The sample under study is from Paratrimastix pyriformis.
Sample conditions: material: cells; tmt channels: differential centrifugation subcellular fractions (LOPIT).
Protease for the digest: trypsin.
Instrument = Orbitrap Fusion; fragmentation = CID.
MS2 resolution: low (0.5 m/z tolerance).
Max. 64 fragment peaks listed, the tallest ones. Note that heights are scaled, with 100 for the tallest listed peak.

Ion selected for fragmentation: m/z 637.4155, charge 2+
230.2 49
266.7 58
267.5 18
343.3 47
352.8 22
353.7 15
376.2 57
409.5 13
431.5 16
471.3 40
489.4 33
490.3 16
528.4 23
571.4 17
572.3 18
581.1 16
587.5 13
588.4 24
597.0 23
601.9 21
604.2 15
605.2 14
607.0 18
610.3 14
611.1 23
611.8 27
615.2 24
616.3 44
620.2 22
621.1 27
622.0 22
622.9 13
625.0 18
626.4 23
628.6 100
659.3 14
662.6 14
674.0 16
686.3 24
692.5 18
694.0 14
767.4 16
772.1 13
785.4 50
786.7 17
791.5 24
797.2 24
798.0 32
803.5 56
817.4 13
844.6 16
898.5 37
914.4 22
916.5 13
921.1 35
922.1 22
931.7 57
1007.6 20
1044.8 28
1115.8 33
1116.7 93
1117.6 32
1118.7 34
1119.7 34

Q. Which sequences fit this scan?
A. (+229.16)-LQGSAVLK(+229.16)
Confidence: 99%

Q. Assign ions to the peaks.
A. [(376.2, "y1"), (489.4, "y2"), (588.4, "y3"), (659.3, "y4"), (803.5, "y6"), (931.7, "y7"), (343.3, "b1"), (528.4, "b3"), (615.2, "b4"), (686.3, "b5"), (785.4, "b6"), (898.5, "b7"), (767.4, "b6-18"), (471.3, "b2 or y2-18"), (628.6, "prec-18(2+)")]

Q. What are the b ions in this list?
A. b1, b3, b4, b5, b6 and b7.

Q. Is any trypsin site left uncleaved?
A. Missed sites: 0.

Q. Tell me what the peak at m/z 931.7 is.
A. The peak at m/z 931.7 comes from y7, that is, the last 7 residues (QGSAVLK), charge 1+.

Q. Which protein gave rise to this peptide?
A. Dynein heavy chain 1 (PAPYR_1981, A0ABQ8UXC6), residues 25 to 32.